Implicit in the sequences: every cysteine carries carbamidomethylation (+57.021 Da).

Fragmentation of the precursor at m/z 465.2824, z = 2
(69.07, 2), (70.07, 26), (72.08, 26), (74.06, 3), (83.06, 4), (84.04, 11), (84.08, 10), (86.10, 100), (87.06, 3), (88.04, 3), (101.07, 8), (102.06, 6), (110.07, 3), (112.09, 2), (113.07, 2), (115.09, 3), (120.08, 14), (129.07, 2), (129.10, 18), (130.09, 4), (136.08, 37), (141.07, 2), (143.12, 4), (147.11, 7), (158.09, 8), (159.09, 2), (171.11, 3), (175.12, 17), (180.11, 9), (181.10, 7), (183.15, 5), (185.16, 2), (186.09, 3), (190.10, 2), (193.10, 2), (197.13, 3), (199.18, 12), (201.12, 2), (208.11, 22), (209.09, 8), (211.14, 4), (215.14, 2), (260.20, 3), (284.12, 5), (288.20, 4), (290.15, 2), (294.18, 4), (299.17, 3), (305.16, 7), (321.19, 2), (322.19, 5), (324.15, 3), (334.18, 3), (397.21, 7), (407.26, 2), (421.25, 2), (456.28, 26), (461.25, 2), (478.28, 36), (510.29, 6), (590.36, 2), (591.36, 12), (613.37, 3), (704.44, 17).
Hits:
1) QPLIGVFR | 0.99
Elemental formula: C44H72N12O10
Monoisotopic mass: 928.5494 Da
Bonds covered: 6 of 7
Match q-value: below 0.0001
Source protein: Exportin-7/Ran-binding protein 17 TPR repeats domain-containing protein (PTTT1_LOCUS28827, A0A8J9S8K8)
Protein positions: 153-160
Taxon: Phaeodactylum tricornutum
Observed mass: 928.550 Da
Peak annotations: immonium P (70.07) | immonium V (72.08) | immonium Q-NH3 (84.04) | immonium L/I (86.10) | a1 (101.07) | immonium R-NH3 (112.09) | immonium F (120.08) | int IG-CO (143.12) | y1-NH3 (158.09) | int IG (171.11) | y1 (175.12) | int PL-CO (183.15) | b2-H2O (208.11) | b2-NH3 (209.09) | int PL (211.14) | y2-NH3 (305.16) | b3-H2O (321.19) | y2 (322.19) | y3 (421.25) | precursor-H2O++ (456.28) | y4-NH3 (461.25) | y4 (478.28) | b6-H2O (590.36) | y5 (591.36) | y6 (704.44)

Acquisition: The sample originates from Phaeodactylum tricornutum. Sample conditions: material: cells. Digested with trypsin. Instrument of acquisition: Q Exactive Plus.